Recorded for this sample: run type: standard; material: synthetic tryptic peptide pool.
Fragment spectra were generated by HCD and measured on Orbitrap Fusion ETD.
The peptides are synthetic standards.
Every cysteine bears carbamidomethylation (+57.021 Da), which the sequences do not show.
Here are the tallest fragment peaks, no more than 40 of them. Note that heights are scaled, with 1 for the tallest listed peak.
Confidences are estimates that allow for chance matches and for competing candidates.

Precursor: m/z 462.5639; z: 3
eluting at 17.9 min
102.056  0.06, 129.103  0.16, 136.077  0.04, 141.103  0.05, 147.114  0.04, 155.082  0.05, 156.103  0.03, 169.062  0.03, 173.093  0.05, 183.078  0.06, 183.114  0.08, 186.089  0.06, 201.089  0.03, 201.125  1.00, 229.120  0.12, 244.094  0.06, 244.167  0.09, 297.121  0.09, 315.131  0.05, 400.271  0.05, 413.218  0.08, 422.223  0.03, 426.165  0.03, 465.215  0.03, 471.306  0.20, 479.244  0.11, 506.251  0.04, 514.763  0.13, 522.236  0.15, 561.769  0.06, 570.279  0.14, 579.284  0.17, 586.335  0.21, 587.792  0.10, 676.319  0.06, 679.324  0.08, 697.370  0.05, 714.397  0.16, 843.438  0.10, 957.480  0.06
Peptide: DLEANEQDARPK (prob. 99%)
Formula: C56H92N18O23; Theoretical neutral mass: 1384.6583 Da; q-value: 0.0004; Stretches of unproven order: D1-L2
Peak annotations:
102.056  0.06 [imm. E], 129.103  0.16 [y1-H2O+], 136.077  0.04 [?], 141.103  0.05 [?], 147.114  0.04 [y1+], 155.082  0.05 [?], 156.103  0.03 [?], 169.062  0.03 [?], 173.093  0.05 [EA-CO internal], 183.078  0.06 [EA-H2O internal], 183.114  0.08 [?], 186.089  0.06 [AN internal], 201.089  0.03 [EA internal], 201.125  1.00 [a2+], 229.120  0.12 [b2+], 244.094  0.06 [NE internal], 244.167  0.09 [y2+], 297.121  0.09 [EAN-H2O internal], 315.131  0.05 [EAN internal], 400.271  0.05 [y3+], 413.218  0.08 [y7-H2O++], 422.223  0.03 [y7++], 426.165  0.03 [?], 465.215  0.03 [?], 471.306  0.20 [y4+], 479.244  0.11 [y8++], 506.251  0.04 [y9-NH3++], 514.763  0.13 [y9++], 522.236  0.15 [?], 561.769  0.06 [?], 570.279  0.14 [y10-H2O++], 579.284  0.17 [y10++], 586.335  0.21 [y5+], 587.792  0.10 [?], 676.319  0.06 [?], 679.324  0.08 [?], 697.370  0.05 [y6-NH3+], 714.397  0.16 [y6+], 843.438  0.10 [y7+], 957.480  0.06 [y8+]